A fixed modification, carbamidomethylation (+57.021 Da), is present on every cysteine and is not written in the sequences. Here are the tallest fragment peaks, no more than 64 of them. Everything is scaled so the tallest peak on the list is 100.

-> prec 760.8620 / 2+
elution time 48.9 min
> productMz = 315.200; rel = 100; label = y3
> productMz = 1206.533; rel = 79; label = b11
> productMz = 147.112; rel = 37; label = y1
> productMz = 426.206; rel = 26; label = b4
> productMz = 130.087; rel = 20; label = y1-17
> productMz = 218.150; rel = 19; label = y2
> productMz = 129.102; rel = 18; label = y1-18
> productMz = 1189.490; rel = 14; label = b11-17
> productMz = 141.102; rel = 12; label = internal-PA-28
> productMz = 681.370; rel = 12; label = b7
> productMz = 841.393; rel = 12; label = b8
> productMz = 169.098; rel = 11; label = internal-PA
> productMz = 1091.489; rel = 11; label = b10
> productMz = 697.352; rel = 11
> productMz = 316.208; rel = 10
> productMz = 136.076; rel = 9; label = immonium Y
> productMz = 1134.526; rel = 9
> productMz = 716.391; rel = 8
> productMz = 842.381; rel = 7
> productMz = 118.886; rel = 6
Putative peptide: RPGDIAACYSDPAK
Chance of being right: 0.99
Modified residues: only the fixed ones | Mass error: +0.3 ppm | Cleavages seen: 7 of 13 | Source protein: UDP-glucose 4-epimerase (galE-1, A0A0H2ZN75) | Location: 293-306 | Protein's organism: Streptococcus pneumoniae | Order taken from the database: R1-D4, I5-A7, Y9-S10

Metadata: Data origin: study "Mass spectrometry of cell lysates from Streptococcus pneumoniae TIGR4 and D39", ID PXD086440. Species listed for the study: Streptococcus pneumoniae TIGR4 and Streptococcus pneumoniae D39. Recorded for this sample: strain: TIGR4; genotype: wild type; material: cell lysate; extract: size-exclusion fractions 4-5, >10 kDa, SDS-PAGE band. Digestion enzyme: trypsin. Acquired on Q Exactive HF.